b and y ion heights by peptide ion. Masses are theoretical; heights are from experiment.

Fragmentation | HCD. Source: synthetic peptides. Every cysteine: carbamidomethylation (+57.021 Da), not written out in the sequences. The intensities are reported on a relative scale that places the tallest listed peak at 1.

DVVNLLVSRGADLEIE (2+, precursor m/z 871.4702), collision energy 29
  <148.0604, 0.346> "y_1"
  <215.1026, 0.428> "b_2"
  <261.1445, 1.000> "y_2"
  <314.1711, 0.236> "b_3"
  <390.1871, 0.091> "y_3"
  <428.2140, 0.342> "b_4"
  <498.7955, 0.017> "b_9²⁺"
  <503.2711, 0.033> "y_4"
  <527.3062, 0.021> "b_10²⁺"
  <541.2980, 0.551> "b_5"
  <562.8248, 0.031> "b_11²⁺"
  <618.2981, 0.011> "y_5"
  <620.3383, 0.197> "b_12²⁺"
  <654.3821, 0.262> "b_6"
  <676.8802, 0.069> "b_13²⁺"
  <741.4016, 0.098> "b_14²⁺"
  <746.3567, 0.020> "y_7"
  <753.4505, 0.096> "b_7"
  <797.9436, 0.020> "b_15²⁺"
  <840.4825, 0.031> "b_8"
  <902.4578, 0.113> "y_8"
  <989.4898, 0.423> "y_9"
  <996.5837, 0.239> "b_9"
  <1053.6051, 0.036> "b_10"
  <1088.5582, 0.449> "y_10"
  <1124.6422, 0.286> "b_11"
  <1201.6423, 0.345> "y_11"
  <1239.6692, 0.427> "b_12"
  <1314.7263, 0.060> "y_12"
  <1352.7533, 0.219> "b_13"
  <1428.7693, 0.084> "y_13"
  <1481.7958, 0.371> "b_14"

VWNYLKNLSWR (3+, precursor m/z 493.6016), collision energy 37
  <175.1190, 0.242> "y_1"
  <286.1550, 0.159> "b_2"
  <361.1983, 0.118> "y_2"
  <400.1979, 0.067> "b_3"
  <402.2298, 0.130> "y_6²⁺"
  <448.2303, 0.401> "y_3"
  <458.7718, 0.069> "y_7²⁺"
  <540.3035, 0.096> "y_8²⁺"
  <561.3143, 0.338> "y_4"
  <597.3250, 0.129> "y_9²⁺"
  <675.3573, 1.000> "y_5"
  <690.3646, 0.060> "y_10²⁺"
  <803.4523, 0.850> "y_6"
  <804.4403, 0.321> "b_6"
  <916.5363, 0.495> "y_7"
  <1079.5996, 0.207> "y_8"
  <1193.6426, 0.072> "y_9"

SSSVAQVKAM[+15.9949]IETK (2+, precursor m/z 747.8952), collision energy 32
  <147.1128, 0.354> "y_1"
  <175.0713, 0.160> "b_2"
  <248.1605, 1.000> "y_2"
  <262.1034, 0.357> "b_3"
  <361.1718, 0.242> "b_4"
  <377.2031, 0.200> "y_3"
  <432.2089, 0.308> "b_5"
  <468.2652, 0.082> "y_8²⁺"
  <490.2871, 0.204> "y_4"
  <532.2944, 0.062> "y_9²⁺"
  <560.2675, 0.201> "b_6"
  <567.8130, 0.480> "y_10²⁺"
  <617.3472, 0.253> "y_11²⁺"
  <637.3225, 0.181> "y_5"
  <659.3359, 0.247> "b_7"
  <660.8632, 0.278> "y_12²⁺"
  <704.3792, 0.156> "y_13²⁺"
  <708.3597, 0.550> "y_6"
  <836.4546, 0.847> "y_7"
  <858.4680, 0.194> "b_9"
  <935.5230, 0.563> "y_8"
  <1005.5034, 0.204> "b_10"
  <1063.5817, 0.497> "y_9"
  <1118.5874, 0.079> "b_11"
  <1134.6188, 0.688> "y_10"
  <1247.6300, 0.111> "b_12"

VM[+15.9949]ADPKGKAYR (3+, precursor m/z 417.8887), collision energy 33
  <175.1190, 0.117> "y_1"
  <247.1111, 0.174> "b_2"
  <297.6715, 0.023> "y_5²⁺"
  <318.1482, 0.049> "b_3"
  <338.1823, 0.030> "y_2"
  <361.7190, 0.239> "y_6²⁺"
  <409.2194, 0.149> "y_3"
  <410.2454, 1.000> "y_7²⁺"
  <433.1751, 0.124> "b_4"
  <467.7589, 0.025> "y_8²⁺"
  <503.2774, 0.040> "y_9²⁺"
  <537.3143, 0.062> "y_4"
  <576.7952, 0.113> "y_10²⁺"
  <594.3358, 0.872> "y_5"
  <722.4308, 0.258> "y_6"
  <819.4835, 0.235> "y_7"
  <934.5105, 0.030> "y_8"

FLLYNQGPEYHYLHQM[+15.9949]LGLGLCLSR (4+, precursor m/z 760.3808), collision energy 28
  <175.1190, 0.046> "y_1"
  <261.1598, 1.000> "b_2"
  <374.2438, 0.175> "b_3"
  <535.2657, 0.045> "y_4"
  <537.3071, 0.014> "b_4"
  <632.3311, 0.046> "y_11²⁺"
  <648.3497, 0.043> "y_5"
  <651.3501, 0.020> "b_5"
  <700.8605, 0.073> "y_12²⁺"
  <705.3712, 0.139> "y_6"
  <735.0311, 0.036> "y_18³⁺"
  <754.0382, 0.156> "y_19³⁺"
  <757.4025, 0.062> "y_13²⁺"
  <779.4086, 0.021> "b_6"
  <796.7244, 0.047> "y_20³⁺"
  <818.4553, 0.056> "y_7"
  <834.7387, 0.343> "y_21³⁺"
  <835.4193, 0.519> "b_21³⁺"
  <836.4301, 0.033> "b_7"
  <838.9342, 0.038> "y_14²⁺"
  <875.4767, 0.162> "y_8"
  <889.0932, 0.419> "y_22³⁺"
  <907.4636, 0.063> "y_15²⁺"
  <926.7878, 0.670> "y_23³⁺"
  <952.4600, 0.039> "b_15²⁺"
  <964.4825, 0.056> "y_24³⁺"
  <988.5608, 0.045> "y_9"
  <988.9953, 0.046> "y_16²⁺"
  <1102.0430, 0.090> "y_18²⁺"
  <1130.5537, 0.177> "y_19²⁺"
  <1252.6252, 0.032> "b_21²⁺"

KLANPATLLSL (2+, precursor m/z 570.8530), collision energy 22
  <132.1019, 0.113> "y_1"
  <219.1339, 1.000> "y_2"
  <242.1863, 0.008> "b_2"
  <298.1818, 0.003> "b_6²⁺"
  <313.2234, 0.022> "b_3"
  <332.2180, 0.125> "y_3"
  <348.7056, 0.016> "b_7²⁺"
  <405.2476, 0.153> "b_8²⁺"
  <427.2664, 0.086> "b_4"
  <445.3021, 0.037> "y_4"
  <461.7896, 0.471> "b_9²⁺"
  <505.3057, 0.647> "b_10²⁺"
  <524.3191, 0.004> "b_5"
  <546.3497, 0.021> "y_5"
  <595.3562, 0.041> "b_6"
  <617.3868, 0.002> "y_6"
  <696.4039, 0.098> "b_7"
  <714.4396, 0.083> "y_7"
  <809.4880, 0.355> "b_8"
  <828.4825, 0.010> "y_8"
  <899.5197, 0.002> "y_9"
  <922.5720, 0.707> "b_9"
  <1009.6041, 0.110> "b_10"

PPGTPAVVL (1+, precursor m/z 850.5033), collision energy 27
  <353.1819, 0.646> "b_4"
  <498.3286, 0.447> "y_5"
  <521.2719, 0.218> "b_6"
  <620.3402, 0.852> "b_7"
  <656.3978, 0.043> "y_7"
  <719.4086, 1.000> "b_8"
  <753.4505, 0.368> "y_8"

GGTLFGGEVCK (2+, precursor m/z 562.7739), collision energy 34
  <115.0502, 0.024> "b_2"
  <147.1128, 0.076> "y_1"
  <216.0979, 0.396> "b_3"
  <307.1435, 0.610> "y_2"
  <325.1523, 0.003> "y_6²⁺"
  <329.1819, 0.055> "b_4"
  <398.6866, 0.021> "y_7²⁺"
  <406.2119, 0.208> "y_3"
  <476.2504, 0.014> "b_5"
  <535.2545, 0.032> "y_4"
  <592.2759, 0.152> "y_5"
  <649.2974, 0.849> "y_6"
  <796.3658, 1.000> "y_7"
  <909.4499, 0.122> "y_8"
  <1010.4976, 0.005> "y_9"

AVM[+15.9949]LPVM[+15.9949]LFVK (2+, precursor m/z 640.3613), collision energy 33
  <147.1128, 0.156> "y_1"
  <171.1128, 0.314> "b_2"
  <246.1812, 0.047> "y_2"
  <318.1482, 0.983> "b_3"
  <393.2496, 0.073> "y_3"
  <425.2488, 0.128> "y_7²⁺"
  <506.3337, 0.024> "y_4"
  <555.3085, 0.038> "y_9²⁺"
  <653.3691, 0.067> "y_5"
  <752.4375, 0.038> "y_6"
  <774.3889, 0.032> "b_7"
  <849.4903, 1.000> "y_7"
  <962.5743, 0.201> "y_8"
  <1109.6097, 0.084> "y_9"

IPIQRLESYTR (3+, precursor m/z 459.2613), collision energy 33
  <175.1190, 0.062> "y_1"
  <211.1441, 0.051> "b_2"
  <276.1666, 0.011> "y_2"
  <304.6976, 0.004> "b_5²⁺"
  <439.2299, 0.011> "y_3"
  <462.7485, 0.026> "y_7²⁺"
  <526.2620, 0.068> "y_4"
  <526.7778, 0.476> "y_8²⁺"
  <583.3198, 0.679> "y_9²⁺"
  <631.8462, 1.000> "y_10²⁺"
  <655.3046, 0.022> "y_5"
  <768.3887, 0.034> "y_6"

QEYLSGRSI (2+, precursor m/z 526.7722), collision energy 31
  <132.1019, 0.040> "y_1"
  <258.1085, 0.117> "b_2"
  <398.2216, 0.028> "y_7²⁺"
  <421.1718, 0.058> "b_3"
  <432.2565, 0.238> "y_4"
  <461.2249, 0.136> "b_8²⁺"
  <519.2885, 1.000> "y_5"
  <632.3726, 0.438> "y_6"
  <795.4359, 0.552> "y_7"
  <924.4785, 0.089> "y_8"